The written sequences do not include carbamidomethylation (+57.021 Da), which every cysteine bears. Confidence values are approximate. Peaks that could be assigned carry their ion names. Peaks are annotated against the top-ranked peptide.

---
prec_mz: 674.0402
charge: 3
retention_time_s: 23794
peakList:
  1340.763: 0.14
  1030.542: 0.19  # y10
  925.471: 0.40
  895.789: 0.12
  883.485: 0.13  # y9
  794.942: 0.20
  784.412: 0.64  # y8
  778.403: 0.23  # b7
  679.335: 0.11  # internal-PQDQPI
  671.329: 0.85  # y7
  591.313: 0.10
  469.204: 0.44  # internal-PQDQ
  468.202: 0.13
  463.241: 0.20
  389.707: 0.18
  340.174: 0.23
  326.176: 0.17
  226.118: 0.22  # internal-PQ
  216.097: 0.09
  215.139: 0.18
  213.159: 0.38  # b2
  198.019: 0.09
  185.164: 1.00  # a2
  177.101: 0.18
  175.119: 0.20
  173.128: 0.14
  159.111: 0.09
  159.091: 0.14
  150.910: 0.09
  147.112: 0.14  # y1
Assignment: LVPQDQPIVFVIGAMAHGK
Probability correct: 90%
Bonds covered: 7 of 18; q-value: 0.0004

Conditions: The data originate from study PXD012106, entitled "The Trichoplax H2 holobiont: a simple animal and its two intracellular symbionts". organism=Trichoplax sp. H2. The sample: material: whole animals. Digestion enzyme: trypsin. Acquisition: HCD on Q Exactive.